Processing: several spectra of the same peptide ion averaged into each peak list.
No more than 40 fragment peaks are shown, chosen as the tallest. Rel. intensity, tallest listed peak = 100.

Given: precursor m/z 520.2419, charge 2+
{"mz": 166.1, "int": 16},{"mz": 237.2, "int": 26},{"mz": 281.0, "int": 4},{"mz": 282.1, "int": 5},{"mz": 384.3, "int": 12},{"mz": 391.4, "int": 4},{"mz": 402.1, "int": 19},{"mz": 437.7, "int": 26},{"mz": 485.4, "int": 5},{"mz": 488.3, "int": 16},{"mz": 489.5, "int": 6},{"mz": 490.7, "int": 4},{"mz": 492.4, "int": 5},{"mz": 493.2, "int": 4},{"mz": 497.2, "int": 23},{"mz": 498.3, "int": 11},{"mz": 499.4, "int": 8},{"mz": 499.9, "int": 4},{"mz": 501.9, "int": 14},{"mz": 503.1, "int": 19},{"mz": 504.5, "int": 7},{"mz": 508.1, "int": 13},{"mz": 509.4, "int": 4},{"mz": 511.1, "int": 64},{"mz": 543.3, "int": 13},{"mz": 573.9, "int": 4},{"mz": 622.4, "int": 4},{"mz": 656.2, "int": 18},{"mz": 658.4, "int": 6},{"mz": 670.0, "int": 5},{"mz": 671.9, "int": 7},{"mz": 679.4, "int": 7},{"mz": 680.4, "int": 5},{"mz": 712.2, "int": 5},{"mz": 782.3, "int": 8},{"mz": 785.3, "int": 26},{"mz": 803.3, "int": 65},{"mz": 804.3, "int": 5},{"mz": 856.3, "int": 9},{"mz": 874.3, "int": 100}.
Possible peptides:
#1 TPESQLM[+15.9949]AF - 0.99
PTMs: oxidation on M7
Chemical formula: C45H70N10O16S
Share of listed intensity explained: 63%
Backbone bonds with an ion: 5 of 8
Protein: Putative glycine dehydrogenase (decarboxylating), mitochondrial (gcv2, Q09785)
Protein's organism: Schizosaccharomyces pombe
Residues whose order the peaks leave open: T1-E3, S4-Q5
Fragment annotation: y1 166.1, y2 237.2, y3 384.3, y4 497.2, prec-H2O++ 511.1, b5 543.3, b6 656.2, y6 712.2, b7-H2O 785.3, b7 803.3, b7 isotope 804.3, b8-H2O 856.3, b8 874.3

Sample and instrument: Material from Schizosaccharomyces pombe was analysed. Spectra were acquired by CID fragmentation. Fragment masses are of low resolution, good to about 0.5 m/z.